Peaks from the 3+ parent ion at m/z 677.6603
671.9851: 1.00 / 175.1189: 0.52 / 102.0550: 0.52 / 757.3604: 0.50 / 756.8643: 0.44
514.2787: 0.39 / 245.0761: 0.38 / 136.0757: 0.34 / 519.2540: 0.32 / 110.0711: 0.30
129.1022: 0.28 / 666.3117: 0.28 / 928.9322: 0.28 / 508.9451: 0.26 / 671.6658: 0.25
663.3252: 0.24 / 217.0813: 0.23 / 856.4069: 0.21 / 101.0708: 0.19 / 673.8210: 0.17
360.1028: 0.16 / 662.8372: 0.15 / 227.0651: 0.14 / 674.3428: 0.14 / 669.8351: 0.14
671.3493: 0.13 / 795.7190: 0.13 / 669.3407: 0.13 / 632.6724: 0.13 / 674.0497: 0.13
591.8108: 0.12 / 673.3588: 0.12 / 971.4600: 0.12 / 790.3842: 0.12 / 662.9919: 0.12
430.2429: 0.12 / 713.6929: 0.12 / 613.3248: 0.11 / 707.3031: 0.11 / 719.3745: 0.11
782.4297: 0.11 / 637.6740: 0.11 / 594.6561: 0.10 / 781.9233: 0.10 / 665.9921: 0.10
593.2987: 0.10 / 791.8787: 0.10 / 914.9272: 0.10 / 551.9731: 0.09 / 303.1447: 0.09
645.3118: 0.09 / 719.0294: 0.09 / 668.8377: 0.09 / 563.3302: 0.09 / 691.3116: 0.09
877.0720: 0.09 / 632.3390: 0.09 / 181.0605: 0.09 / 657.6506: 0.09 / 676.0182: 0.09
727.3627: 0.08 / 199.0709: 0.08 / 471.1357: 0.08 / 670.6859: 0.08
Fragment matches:
- 175.1189: y(1) +R
- 519.2540: y(5)
- 691.3116: y(7) +GD
- 662.8372: y(12)++
- 727.3627: y(13)++ +E
- 791.8787: y(14)++ +E
- 856.4069: y(15)++ +E
- 707.3031: b(5)
- 756.8643: b(12)++
- 928.9322: b(16)++
- 303.1447: b(2)-NH3
- 671.6658: parent-H2O+++
- 671.9851: parent-NH3+++
- 102.0550: imm E
- 110.0711: imm H
- 136.0757: imm Y
- 757.3604: b(12)++ M+1
Putative IDs: {"YREEELHNLRGDGTGER": "highly likely, 90%"}
Modifications: none
Theoretical neutral mass: 2029.9566 Da
Error: +1.2 ppm
Cleavages seen: 7 of 16
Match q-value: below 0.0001
Precursor neutral mass: 2029.959 Da
Stretches of unproven order: Y1-R2, L6-R10, G11-D12, G13-E16

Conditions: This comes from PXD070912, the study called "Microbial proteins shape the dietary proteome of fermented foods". Sample conditions: material: tempeh; extract: SDS lysate, S-Trap tryptic peptides. The sample was digested using trypsin. Instrument: Orbitrap Exploris 480; fragmentation: HCD.